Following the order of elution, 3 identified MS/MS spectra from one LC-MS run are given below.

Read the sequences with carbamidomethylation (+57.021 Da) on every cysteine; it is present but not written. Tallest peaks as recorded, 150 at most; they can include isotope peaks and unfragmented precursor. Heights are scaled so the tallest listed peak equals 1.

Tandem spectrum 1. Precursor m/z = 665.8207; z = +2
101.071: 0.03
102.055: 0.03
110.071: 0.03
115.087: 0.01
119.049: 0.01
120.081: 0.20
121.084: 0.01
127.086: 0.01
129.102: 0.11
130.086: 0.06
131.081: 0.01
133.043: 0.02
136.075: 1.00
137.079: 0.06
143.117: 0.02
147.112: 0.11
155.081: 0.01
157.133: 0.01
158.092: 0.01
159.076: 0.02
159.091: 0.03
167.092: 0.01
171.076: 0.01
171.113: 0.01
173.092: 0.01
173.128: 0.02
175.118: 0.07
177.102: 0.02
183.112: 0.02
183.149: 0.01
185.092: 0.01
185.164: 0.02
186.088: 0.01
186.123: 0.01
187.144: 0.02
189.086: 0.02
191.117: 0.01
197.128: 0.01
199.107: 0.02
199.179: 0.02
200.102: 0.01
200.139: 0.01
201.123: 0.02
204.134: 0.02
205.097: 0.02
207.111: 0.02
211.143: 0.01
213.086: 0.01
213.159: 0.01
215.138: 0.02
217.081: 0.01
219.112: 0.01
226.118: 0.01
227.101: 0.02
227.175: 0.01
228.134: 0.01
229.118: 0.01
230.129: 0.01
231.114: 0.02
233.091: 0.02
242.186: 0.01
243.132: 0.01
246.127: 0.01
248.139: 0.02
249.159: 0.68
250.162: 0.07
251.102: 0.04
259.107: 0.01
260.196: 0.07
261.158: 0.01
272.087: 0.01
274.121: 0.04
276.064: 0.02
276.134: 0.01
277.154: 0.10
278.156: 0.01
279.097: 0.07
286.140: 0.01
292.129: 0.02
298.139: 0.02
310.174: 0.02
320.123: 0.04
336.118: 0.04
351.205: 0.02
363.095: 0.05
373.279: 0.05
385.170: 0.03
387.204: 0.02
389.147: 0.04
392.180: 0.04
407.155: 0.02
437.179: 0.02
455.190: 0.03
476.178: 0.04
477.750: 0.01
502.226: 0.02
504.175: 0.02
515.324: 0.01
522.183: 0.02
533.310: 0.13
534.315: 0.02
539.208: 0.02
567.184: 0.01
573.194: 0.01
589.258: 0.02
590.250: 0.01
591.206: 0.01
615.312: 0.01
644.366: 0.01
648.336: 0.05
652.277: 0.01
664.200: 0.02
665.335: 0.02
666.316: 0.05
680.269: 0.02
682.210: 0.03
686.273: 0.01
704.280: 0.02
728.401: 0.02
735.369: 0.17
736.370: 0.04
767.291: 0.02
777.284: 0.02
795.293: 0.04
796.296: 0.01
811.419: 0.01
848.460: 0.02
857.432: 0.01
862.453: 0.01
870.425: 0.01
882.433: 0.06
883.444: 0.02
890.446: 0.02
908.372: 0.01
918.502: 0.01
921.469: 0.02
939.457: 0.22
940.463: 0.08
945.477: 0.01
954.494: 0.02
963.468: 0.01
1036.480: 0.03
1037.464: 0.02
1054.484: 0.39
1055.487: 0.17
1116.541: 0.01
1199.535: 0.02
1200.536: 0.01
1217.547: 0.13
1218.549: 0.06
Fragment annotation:
120.081 → immonium F
121.084 → immonium F isotope
129.102 → y1-H2O
130.086 → y1-NH3
133.043 → immonium C(cam)
136.075 → immonium Y
137.079 → immonium Y isotope
147.112 → y1
177.102 → int GF-CO
199.179 → int LL-CO
205.097 → int GF
227.175 → int LL
242.186 → y2-H2O
246.127 → int CL-CO
249.159 → a2
250.162 → a2 isotope
251.102 → int YD-CO
260.196 → y2
274.121 → int CL
276.064 → int DC
277.154 → b2
278.156 → b2 isotope
279.097 → int YD
292.129 → int GFS
320.123 → int DGF
336.118 → int YDG
363.095 → int SDC
373.279 → y3
387.204 → int CLL
389.147 → int DCL
392.180 → b3
407.155 → int DGFS
476.178 → int SDCL
533.310 → y4
534.315 → y4 isotope
648.336 → y5
735.369 → y6
736.370 → y6 isotope
882.433 → y7
883.444 → y7 isotope
939.457 → y8
940.463 → y8 isotope
1036.480 → y9-H2O
1037.464 → y9-NH3
1054.484 → y9
1055.487 → y9 isotope
1199.535 → y10-H2O
1200.536 → y10-H2O isotope
1217.547 → y10
1218.549 → y10 isotope
Ranking:
1. IYDGFSDCLLK (0.99)
Calculated monoisotopic mass: 1329.6275 Da
Precursor error: -0.5 ppm
Explained intensity: 74%
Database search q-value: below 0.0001
Order not fixed by the main ion series: none

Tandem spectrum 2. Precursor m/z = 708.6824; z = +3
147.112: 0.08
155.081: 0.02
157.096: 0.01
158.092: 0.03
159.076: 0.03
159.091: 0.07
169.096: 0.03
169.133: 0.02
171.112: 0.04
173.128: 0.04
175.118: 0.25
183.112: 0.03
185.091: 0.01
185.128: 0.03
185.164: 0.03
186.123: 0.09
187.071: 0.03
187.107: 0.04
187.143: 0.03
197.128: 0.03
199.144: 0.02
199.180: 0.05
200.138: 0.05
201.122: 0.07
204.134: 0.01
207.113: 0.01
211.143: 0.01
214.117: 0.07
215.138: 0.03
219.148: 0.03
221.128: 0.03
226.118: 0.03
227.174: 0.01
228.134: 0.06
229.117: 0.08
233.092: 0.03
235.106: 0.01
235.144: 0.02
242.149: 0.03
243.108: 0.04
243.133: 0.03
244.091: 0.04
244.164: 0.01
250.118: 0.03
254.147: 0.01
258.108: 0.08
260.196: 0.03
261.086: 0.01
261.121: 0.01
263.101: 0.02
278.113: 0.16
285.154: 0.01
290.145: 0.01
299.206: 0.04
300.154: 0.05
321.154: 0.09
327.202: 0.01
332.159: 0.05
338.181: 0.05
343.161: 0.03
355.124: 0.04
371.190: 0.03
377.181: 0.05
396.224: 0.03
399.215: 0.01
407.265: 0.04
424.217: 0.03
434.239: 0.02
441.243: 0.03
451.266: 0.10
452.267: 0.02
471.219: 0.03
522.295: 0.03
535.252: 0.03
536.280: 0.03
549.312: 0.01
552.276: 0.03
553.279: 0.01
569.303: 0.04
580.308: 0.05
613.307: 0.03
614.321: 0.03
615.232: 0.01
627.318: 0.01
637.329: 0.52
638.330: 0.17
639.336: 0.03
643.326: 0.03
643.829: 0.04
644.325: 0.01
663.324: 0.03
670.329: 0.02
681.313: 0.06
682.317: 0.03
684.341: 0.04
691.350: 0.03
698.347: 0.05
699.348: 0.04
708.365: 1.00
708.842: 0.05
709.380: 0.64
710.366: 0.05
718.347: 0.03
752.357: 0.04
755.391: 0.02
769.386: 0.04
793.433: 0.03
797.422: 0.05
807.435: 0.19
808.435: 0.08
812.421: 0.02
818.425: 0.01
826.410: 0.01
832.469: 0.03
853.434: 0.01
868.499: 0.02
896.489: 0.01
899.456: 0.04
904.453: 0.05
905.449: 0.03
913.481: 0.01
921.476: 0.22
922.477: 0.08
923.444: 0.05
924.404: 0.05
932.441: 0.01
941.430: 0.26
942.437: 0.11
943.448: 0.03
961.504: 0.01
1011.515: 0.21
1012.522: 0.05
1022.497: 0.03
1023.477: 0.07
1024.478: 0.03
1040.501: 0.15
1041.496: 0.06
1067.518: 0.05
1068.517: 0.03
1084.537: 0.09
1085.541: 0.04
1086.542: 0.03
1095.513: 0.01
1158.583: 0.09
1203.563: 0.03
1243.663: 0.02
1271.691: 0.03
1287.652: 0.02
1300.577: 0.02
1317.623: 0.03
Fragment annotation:
157.096 → b2
158.092 → y1-NH3
159.076 → int GE-CO
171.112 → int GL
175.118 → y1
186.123 → a3
187.071 → int GE
200.138 → int LN-CO
214.117 → b3
215.138 → int EL-CO
228.134 → int LN
243.108 → int NQ
243.133 → int EL
244.091 → int AGD
250.118 → int YN-CO
258.108 → int QE
278.113 → int YN
285.154 → int GLN
299.206 → a4
300.154 → int GEL
321.154 → y2-NH3
327.202 → b4
338.181 → y2
343.161 → int AGDV
371.190 → int AGEL
377.181 → int VYN
424.217 → b5-NH3
434.239 → y3-NH3
441.243 → b5
451.266 → y3
452.267 → y3 isotope
552.276 → b6-NH3
553.279 → b6-NH3 isotope
569.303 → b6
580.308 → y4
637.329 → y5
638.330 → y5 isotope
639.336 → y5 2nd isotope
681.313 → b7-NH3
682.317 → b7-NH3 isotope
698.347 → b7
699.348 → b7 isotope
752.357 → b8-NH3
769.386 → b8
807.435 → y7
808.435 → y7 isotope
826.410 → b9
904.453 → y8-NH3
905.449 → y8-NH3 isotope
921.476 → y8
922.477 → y8 isotope
924.404 → b10-NH3
941.430 → b10
942.437 → b10 isotope
943.448 → b10 2nd isotope
1022.497 → b11-H2O
1023.477 → b11-NH3
1024.478 → b11-NH3 isotope
1040.501 → b11
1041.496 → b11 isotope
1067.518 → y9-NH3
1068.517 → y9-NH3 isotope
1084.537 → y9
1085.541 → y9 isotope
1086.542 → y9 2nd isotope
1203.563 → b12
1300.577 → b13-NH3
Ranking:
1. VGGLNQEAGDVYNVAGELYR (0.99)
Calculated monoisotopic mass: 2123.0283 Da
Precursor error: -1.4 ppm
Explained intensity: 52%
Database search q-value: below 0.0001
Order not fixed by the main ion series: V1-G2, V14-A15

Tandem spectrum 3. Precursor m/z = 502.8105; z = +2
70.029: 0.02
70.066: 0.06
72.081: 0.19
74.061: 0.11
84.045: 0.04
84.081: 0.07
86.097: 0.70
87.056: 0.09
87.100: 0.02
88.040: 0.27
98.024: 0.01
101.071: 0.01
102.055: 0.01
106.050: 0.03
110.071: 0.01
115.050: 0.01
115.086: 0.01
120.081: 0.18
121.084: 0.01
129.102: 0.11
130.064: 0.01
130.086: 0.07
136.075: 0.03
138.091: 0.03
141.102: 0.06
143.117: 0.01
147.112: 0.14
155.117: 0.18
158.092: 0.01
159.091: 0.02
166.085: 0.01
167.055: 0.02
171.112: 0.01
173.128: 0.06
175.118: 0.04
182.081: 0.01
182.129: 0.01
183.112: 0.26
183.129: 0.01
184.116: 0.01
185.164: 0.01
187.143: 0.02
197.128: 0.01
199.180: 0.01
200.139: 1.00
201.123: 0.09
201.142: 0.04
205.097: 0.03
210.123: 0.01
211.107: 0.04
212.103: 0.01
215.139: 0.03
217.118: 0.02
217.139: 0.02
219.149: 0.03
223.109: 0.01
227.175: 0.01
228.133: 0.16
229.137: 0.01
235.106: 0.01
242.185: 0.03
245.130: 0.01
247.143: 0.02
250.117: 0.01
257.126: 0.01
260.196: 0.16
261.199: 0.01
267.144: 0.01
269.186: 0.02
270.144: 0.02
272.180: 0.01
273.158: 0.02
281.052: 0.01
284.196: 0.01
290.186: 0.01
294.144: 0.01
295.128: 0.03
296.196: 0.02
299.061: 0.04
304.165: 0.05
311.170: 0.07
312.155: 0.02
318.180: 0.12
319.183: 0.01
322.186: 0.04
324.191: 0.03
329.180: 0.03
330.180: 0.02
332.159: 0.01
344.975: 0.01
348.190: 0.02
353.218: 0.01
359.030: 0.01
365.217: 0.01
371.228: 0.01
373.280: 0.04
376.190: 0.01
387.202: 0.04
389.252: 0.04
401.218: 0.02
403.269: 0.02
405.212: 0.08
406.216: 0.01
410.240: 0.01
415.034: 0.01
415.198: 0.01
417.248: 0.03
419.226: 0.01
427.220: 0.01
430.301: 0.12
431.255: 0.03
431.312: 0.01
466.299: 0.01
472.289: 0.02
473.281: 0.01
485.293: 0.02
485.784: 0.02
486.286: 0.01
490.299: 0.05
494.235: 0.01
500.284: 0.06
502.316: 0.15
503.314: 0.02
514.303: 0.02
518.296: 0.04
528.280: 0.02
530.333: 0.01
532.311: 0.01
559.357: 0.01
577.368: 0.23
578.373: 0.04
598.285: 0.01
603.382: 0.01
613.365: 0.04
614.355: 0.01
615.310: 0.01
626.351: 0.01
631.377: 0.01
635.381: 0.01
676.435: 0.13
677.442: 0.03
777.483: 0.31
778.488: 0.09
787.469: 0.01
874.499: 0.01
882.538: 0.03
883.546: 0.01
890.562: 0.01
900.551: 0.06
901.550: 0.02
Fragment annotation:
72.081 → immonium V
74.061 → immonium T
84.081 → immonium K-NH3
86.097 → immonium L/I
87.056 → a1
87.100 → immonium L/I isotope
120.081 → immonium F
121.084 → immonium F isotope
129.102 → y1-H2O
130.086 → y1-NH3
143.117 → int GL-CO
147.112 → y1
171.112 → int GL
173.128 → int TV-CO
183.112 → int TV-H2O
184.116 → int TV-H2O isotope
187.143 → int LT-CO
197.128 → int LT-H2O
199.180 → int LL-CO
200.139 → a2
201.123 → int TV
201.142 → a2 isotope
205.097 → int FG
210.123 → b2-H2O
211.107 → b2-NH3
215.139 → int LT
219.149 → int VF-CO
227.175 → int LL
228.133 → b2
229.137 → b2 isotope
242.185 → y2-H2O
247.143 → int VF
260.196 → y2
261.199 → y2 isotope
284.196 → int GLL
304.165 → int VFG
311.170 → b3-H2O
312.155 → b3-NH3
318.180 → int FGL
319.183 → int FGL isotope
329.180 → b3
330.180 → int TVF-H2O
348.190 → int TVF
373.280 → y3
405.212 → int TVFG
406.216 → int TVFG isotope
410.240 → b4-H2O
417.248 → int VFGL
430.301 → y4
577.368 → y5
578.373 → y5 isotope
615.310 → b6-NH3
676.435 → y6
677.442 → y6 isotope
777.483 → y7
778.488 → y7 isotope
890.562 → y8
Ranking:
1. NLTVFGLLK (0.99)
Calculated monoisotopic mass: 1003.6066 Da
Precursor error: -0.2 ppm
Explained intensity: 71%
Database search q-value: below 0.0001
Order not fixed by the main ion series: none

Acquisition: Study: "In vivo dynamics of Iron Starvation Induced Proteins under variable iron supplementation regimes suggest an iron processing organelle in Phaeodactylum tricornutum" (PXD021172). The sample analysed here came from Phaeodactylum tricornutum. Sample conditions: material: cells. enzyme=trypsin. Mass spectrometer: Q Exactive Plus.